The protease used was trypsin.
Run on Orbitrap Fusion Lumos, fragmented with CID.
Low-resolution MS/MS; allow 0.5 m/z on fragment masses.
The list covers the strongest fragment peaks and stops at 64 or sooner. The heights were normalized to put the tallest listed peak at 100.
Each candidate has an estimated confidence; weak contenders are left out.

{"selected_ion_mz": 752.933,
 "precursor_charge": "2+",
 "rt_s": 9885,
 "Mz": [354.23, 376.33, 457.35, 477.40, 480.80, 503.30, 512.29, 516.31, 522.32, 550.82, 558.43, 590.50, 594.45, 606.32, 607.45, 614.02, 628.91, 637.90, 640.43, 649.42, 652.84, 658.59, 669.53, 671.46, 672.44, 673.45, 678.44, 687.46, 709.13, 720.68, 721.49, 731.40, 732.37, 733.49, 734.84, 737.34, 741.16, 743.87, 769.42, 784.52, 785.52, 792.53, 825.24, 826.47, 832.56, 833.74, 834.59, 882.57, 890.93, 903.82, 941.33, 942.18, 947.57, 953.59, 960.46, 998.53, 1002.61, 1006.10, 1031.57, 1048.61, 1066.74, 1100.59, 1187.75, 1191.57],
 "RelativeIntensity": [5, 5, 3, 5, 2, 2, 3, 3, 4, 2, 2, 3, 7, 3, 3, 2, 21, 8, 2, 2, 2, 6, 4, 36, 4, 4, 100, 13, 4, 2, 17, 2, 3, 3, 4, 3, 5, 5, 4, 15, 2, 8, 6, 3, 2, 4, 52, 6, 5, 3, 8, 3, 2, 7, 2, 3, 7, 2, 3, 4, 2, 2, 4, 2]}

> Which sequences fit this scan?
(tmt)-NITYLPAGQSVL
Reliability: confident

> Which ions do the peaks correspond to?
503.30 y5, 671.46 y7, 784.52 y8, 947.57 y9, 1048.61 y10, 457.35 b2, 558.43 b3, 721.49 b4, 834.59 b5, 1002.61 b7, 1187.75 b9, 1031.57 y10-NH3, 672.44 y7 M+1, 785.52 y8 M+1

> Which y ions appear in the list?
y5, y7, y8, y9 and y10.

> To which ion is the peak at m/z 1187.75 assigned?
m/z 1187.75, ion b9, the first 9 residues (NITYLPAGQ), charge 1+.